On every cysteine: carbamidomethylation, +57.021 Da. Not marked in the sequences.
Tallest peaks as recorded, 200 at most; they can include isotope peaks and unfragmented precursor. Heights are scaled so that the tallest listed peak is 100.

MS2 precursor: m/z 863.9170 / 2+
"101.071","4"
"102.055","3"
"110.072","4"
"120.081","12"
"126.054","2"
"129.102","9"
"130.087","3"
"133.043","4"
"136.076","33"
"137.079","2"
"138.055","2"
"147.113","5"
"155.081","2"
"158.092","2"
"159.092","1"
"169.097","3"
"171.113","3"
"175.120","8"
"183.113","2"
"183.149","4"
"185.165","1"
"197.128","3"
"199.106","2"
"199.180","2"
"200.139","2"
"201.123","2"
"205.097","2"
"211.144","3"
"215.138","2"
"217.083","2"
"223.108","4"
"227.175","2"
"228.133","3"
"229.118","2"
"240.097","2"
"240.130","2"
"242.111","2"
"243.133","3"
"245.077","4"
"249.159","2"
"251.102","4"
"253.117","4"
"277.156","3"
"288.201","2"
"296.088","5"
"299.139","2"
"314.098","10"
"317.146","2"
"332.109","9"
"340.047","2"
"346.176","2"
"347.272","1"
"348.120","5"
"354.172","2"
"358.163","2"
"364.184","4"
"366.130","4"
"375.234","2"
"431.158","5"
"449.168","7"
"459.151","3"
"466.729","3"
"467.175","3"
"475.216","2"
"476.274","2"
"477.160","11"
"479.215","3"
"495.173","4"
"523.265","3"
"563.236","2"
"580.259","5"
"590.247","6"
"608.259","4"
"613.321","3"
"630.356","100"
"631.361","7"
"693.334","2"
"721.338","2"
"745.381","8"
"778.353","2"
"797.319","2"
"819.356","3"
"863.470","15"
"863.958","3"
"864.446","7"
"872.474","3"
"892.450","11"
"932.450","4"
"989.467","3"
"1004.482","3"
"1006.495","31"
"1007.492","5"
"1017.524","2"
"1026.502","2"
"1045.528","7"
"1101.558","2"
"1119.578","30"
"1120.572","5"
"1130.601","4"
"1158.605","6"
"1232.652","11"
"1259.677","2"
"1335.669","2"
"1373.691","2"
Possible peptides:
  EDSYLLNFDPGTSIR | 99%
Modified residues: none | Formula: C76H115N19O27 | Mass error: -0.9 ppm | Explained intensity: 68% | Bonds covered: 12 of 14 | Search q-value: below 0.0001 | Protein: Complement receptor type 2 (Cr2, P19070) | Protein positions: 414-428 | Precursor neutral mass: 1725.819 Da
Annotated peaks: 102.06 (a1); 120.08 (imm(F)); 136.08 (imm(Y)); 137.08 (imm(Y) isotope); 155.08 (PG internal); 158.09 (y1-NH3); 175.12 (y1); 183.11 (SI-H2O internal); 199.18 (LL-CO internal); 200.14 (LN-CO internal); 201.12 (SI internal); 217.08 (a2); 223.11 (SY-CO internal); 227.18 (LL internal); 228.13 (LN internal); 245.08 (b2); 249.16 (YL-CO internal); 251.10 (SY internal); 277.16 (YL internal); 288.20 (y2); 314.10 (b3-H2O); 332.11 (b3); 348.12 (DSY-H2O internal); 364.18 (y7-H2O(2+)); 366.13 (DSY internal); 375.23 (y3); 467.18 (a4); 476.27 (y4); 477.16 (b4-H2O); 479.22 (DSYL internal); 495.17 (b4); 580.26 (a5); 590.25 (b5-H2O); 608.26 (b5); 613.32 (y6-NH3); 630.36 (y6); 631.36 (y6 isotope); 721.34 (b6); 745.38 (y7); 892.45 (y8); 989.47 (y9-NH3); 1006.50 (y9); 1007.49 (y9 isotope); 1101.56 (y10-H2O); 1119.58 (y10); 1120.57 (y10 isotope); 1232.65 (y11)

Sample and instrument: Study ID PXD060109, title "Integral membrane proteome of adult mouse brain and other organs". The analysed material came from Mus musculus. Sample details: genotype: wild type; material: spleen; extract: integral membrane fraction (carbonate-extracted); time: adult. Proteins were cut into peptides with trypsin.